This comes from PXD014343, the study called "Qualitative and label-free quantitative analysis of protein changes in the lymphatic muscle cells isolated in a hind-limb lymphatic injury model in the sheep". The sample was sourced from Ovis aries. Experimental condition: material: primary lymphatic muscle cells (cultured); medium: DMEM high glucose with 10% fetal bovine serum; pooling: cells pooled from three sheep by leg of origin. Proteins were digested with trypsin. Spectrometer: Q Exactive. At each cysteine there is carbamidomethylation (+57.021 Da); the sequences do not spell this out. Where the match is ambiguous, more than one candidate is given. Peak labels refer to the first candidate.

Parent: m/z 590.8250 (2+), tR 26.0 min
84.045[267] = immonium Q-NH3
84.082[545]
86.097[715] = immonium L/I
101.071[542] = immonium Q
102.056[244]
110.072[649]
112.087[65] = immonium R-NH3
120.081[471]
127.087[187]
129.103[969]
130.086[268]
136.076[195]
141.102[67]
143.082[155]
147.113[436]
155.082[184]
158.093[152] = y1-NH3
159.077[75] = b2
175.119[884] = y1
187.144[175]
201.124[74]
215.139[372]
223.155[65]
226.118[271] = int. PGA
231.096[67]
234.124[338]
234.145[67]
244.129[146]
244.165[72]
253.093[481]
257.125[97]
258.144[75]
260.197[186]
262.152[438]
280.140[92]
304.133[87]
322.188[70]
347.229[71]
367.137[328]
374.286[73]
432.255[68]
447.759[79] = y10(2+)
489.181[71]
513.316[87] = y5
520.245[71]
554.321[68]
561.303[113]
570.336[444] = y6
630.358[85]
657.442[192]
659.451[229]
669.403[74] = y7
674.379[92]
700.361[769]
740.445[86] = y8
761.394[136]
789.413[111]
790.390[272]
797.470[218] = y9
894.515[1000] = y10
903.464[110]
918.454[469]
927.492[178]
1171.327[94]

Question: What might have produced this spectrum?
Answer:
1) TGQPGAVGPAGIR (very high, 99%)

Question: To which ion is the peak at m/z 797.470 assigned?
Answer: m/z 797.470 is y9: the last 9 residues (GAVGPAGIR), charge 1+.

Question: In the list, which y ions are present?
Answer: y1, y5, y6, y7, y8, y9 and y10.

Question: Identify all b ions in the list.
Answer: b2.